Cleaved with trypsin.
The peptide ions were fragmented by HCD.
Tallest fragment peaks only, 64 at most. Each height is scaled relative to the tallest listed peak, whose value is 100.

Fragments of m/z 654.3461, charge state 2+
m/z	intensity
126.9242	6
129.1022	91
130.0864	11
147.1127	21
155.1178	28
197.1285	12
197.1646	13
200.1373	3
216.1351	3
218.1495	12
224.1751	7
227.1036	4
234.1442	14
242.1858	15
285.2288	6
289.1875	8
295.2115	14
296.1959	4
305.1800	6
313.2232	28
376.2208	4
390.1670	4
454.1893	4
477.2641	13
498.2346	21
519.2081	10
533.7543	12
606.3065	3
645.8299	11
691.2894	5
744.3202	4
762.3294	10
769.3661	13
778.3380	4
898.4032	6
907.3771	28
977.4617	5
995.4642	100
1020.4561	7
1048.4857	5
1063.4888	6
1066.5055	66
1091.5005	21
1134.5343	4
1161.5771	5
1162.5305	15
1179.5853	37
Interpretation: KLAPEYETAASK (0.99)
Modified residues: none | Elemental formula: C58H94N14O20 | Monoisotopic mass: 1306.6769 Da | Observed mass: 1306.678 Da | Order taken from the database: none
Fragment matches: 147.1127 is y1 | 234.1442 is y2 | 305.1800 is y3 | 376.2208 is y4 | 477.2641 is y5 | 606.3065 is y6 | 769.3661 is y7 | 898.4032 is y8 | 995.4642 is y9 | 498.2346 is y9++ | 1066.5055 is y10 | 533.7543 is y10++ | 1179.5853 is y11 | 242.1858 is b2 | 313.2232 is b3 | 1161.5771 is b11 | 129.1022 is y1-H2O | 130.0864 is y1-NH3 | 216.1351 is y2-H2O | 977.4617 is y9-H2O | 1048.4857 is y10-H2O | 224.1751 is b2-H2O | 295.2115 is b3-H2O | 296.1959 is b3-NH3 | 285.2288 is a3 | 645.8299 is parent-NH3++ | 227.1036 is int(PE) | 390.1670 is int(PEY) | 519.2081 is int(PEYE) | 691.2894 is int(PEYETA)
Probable second peptide in the scan: AEREYEEIAAK [z=2] - 218.1495 is y2 | 289.1875 is y3 | 778.3380 is b6 | 907.3771 is b7 | 1020.4561 is b8 | 1091.5005 is b9 | 1162.5305 is b10